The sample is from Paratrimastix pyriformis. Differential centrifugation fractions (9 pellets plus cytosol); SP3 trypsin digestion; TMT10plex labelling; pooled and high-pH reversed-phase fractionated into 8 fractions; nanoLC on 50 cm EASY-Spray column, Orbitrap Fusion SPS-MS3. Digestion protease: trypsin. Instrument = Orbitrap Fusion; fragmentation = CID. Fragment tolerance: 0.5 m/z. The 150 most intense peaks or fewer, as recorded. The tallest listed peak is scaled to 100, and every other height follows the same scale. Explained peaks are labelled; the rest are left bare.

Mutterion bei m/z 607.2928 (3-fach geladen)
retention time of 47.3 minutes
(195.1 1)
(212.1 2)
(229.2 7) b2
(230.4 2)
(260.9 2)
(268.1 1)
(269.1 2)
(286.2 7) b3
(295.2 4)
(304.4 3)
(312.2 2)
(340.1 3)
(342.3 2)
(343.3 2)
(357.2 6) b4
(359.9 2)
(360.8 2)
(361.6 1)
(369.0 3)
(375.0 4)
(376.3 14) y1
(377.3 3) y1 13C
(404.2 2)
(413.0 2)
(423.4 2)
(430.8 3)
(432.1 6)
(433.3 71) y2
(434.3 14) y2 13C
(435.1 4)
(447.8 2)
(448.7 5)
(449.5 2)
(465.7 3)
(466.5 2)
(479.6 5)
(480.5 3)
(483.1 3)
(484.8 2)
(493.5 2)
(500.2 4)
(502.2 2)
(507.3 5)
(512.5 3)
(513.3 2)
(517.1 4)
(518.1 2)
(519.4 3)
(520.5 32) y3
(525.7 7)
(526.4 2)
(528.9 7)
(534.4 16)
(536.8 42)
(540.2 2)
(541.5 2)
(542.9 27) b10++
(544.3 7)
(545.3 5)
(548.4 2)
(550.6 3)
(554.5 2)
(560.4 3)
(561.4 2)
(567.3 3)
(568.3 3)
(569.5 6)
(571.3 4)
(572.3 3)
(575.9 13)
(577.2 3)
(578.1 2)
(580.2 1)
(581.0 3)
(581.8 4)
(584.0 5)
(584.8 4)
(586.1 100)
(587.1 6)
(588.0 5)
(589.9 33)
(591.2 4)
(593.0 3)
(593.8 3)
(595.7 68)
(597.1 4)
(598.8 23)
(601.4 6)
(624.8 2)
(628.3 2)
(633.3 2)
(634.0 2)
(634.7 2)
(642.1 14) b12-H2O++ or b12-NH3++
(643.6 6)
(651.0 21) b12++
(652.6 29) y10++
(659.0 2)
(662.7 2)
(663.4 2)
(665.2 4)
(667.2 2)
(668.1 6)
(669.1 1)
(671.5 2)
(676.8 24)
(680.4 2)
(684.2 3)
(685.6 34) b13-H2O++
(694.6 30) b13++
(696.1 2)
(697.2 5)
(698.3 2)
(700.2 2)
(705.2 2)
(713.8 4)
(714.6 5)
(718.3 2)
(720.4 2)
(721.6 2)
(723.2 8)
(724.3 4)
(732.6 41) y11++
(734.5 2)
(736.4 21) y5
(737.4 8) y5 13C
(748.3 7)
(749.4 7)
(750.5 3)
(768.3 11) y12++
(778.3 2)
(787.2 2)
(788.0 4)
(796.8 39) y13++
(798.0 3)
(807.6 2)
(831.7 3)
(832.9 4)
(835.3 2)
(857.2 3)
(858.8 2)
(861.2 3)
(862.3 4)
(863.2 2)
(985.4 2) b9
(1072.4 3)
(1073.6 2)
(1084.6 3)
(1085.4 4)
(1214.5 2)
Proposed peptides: {"NNGAC(cam)PSHFVESSGK(tmt)": "almost certain"}
Theoretical neutral mass: 1818.8522 Da
Matched intensity: 38%
Backbone bonds with an ion: 9 of 14
From protein: 40S ribosomal protein S19-1 (PAPYR_9405, A0ABQ8UC38)
Position in protein: 94-108
Observed mass: 1818.857 Da